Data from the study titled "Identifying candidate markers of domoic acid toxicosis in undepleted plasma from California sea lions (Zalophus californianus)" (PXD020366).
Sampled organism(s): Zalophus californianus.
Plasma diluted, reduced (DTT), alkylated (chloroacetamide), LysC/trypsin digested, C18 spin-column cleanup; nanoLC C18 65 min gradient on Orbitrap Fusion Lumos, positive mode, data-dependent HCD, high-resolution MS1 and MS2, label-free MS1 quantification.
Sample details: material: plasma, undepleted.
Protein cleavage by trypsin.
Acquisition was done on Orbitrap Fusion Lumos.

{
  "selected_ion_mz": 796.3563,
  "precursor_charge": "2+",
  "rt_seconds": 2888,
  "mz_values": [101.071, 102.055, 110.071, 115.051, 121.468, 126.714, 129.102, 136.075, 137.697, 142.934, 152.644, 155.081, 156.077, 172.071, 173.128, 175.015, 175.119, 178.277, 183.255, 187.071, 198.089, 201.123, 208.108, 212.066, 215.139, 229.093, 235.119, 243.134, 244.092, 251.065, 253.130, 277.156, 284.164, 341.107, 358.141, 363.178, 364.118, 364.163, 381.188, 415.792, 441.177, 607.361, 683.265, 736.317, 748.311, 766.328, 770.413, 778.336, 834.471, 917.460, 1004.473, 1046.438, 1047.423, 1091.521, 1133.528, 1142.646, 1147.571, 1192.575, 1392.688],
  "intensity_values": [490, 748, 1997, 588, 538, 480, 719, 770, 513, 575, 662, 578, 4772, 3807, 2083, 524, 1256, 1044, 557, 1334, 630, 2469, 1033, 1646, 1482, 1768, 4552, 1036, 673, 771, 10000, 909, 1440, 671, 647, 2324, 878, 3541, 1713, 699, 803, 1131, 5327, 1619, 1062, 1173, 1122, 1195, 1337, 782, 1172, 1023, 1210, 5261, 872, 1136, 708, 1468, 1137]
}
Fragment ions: y1 = 156.077; y2 = 253.130; y3 = 381.188; y5 = 607.361; y6 = 770.413; y7 = 917.460; y9 = 1133.528; b2 = 172.071; b3 = 229.093; b4 = 358.141; y2-H2O = 235.119; y3-H2O = 363.178; y3-NH3 = 364.163; b3-NH3 = 212.066; b4-NH3 = 341.107; b5-H2O = 441.177; internal-GGE = 244.092; internal-SEM(ox) = 364.118; imm(Q) = 101.071; imm(E) = 102.055; imm(H) = 110.071; imm(Y) = 136.075
Call: NGGETSEM(ox)YLIQPH
Chance of being right: 99%
Not ruled out: none
Theoretical neutral mass: 1590.6984 Da | Precursor mass error: -0.2 ppm | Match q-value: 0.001 | Protein's organism: Zalophus californianus | Measured neutral mass: 1590.698 Da | Residues whose order the peaks leave open: N1-G2, S6-E7